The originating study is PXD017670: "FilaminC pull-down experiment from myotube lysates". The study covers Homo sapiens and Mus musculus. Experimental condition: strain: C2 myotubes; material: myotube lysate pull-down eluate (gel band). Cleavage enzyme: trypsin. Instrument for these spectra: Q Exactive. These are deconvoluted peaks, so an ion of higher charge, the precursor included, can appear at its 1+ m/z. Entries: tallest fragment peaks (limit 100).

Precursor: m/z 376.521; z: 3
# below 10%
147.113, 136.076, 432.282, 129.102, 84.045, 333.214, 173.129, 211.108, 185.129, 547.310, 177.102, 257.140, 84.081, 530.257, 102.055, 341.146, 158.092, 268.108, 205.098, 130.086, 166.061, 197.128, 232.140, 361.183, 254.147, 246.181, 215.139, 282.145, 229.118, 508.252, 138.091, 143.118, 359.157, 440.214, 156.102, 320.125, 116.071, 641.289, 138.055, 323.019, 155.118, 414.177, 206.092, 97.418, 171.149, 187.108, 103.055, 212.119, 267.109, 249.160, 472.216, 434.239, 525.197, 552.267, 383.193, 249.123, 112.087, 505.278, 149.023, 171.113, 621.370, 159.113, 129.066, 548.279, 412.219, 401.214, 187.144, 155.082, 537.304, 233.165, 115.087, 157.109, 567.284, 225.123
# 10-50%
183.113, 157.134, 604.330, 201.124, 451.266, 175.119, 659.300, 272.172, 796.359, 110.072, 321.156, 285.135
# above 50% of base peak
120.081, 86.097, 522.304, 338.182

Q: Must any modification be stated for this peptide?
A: Nope.

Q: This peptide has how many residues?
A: 9 amino acid residues.

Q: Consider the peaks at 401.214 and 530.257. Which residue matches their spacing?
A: The difference is 129.043, which corresponds to glutamate (E), residue mass 129.043.

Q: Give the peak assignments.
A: y_1 175.119; y_2 272.172; y_3 401.214; y_4 530.257; y_5 659.300; y_6 796.359; y_7^2+ 472.216; b_2 185.129; y_1-H2O 157.109; y_1-NH3 158.092; y_5-H2O 641.289; a_2 157.134; int(FHE) 414.177; int(HEEE) 525.197; imm E-H2O 84.045; imm L/I 86.097; imm E 102.055; imm H 110.072; imm R-NH3 112.087; imm F 120.081

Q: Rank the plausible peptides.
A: AIFHEEEPR (99%)

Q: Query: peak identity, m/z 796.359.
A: m/z 796.359 is y_6: the last 6 residues (HEEEPR), charge 1+.

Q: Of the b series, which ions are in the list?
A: b2.

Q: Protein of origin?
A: AP-3 complex subunit delta-1 (Ap3d1, O54774, Mus musculus), residues 643 to 651.